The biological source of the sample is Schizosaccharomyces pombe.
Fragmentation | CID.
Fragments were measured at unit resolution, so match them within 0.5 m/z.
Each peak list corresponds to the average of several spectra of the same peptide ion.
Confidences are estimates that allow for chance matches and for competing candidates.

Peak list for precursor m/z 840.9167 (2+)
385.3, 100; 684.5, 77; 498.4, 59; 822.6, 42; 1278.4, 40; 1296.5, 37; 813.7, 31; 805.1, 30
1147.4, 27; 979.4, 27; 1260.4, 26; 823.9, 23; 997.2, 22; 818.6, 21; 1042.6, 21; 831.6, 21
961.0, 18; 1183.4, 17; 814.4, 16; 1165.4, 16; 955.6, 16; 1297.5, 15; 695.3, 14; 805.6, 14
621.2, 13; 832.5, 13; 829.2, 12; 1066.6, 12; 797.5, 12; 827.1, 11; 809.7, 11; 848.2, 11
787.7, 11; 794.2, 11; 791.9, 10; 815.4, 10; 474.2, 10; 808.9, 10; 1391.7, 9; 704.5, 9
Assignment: EC[Carbamidomethyl]SDFSTGISVIPIR
Probability correct: 0.99
Modified residues: carbamidomethylation on C2; Elemental formula: C72H117N19O25S; Monoisotopic mass: 1679.8189 Da; Backbone bonds with an ion: 8 of 14; Species: Schizosaccharomyces pombe
Assignments: 385.3: y3; 498.4: y4; 684.5: y6; 797.5: y7; 955.6: y9; 1042.6: y10; 1391.7: y13; 827.1: b7; 997.2: b9; 1183.4: b11; 1296.5: b12; 474.2: b4-H2O; 621.2: b5-H2O; 979.4: b9-H2O; 1165.4: b11-H2O; 1297.5: b12 M+1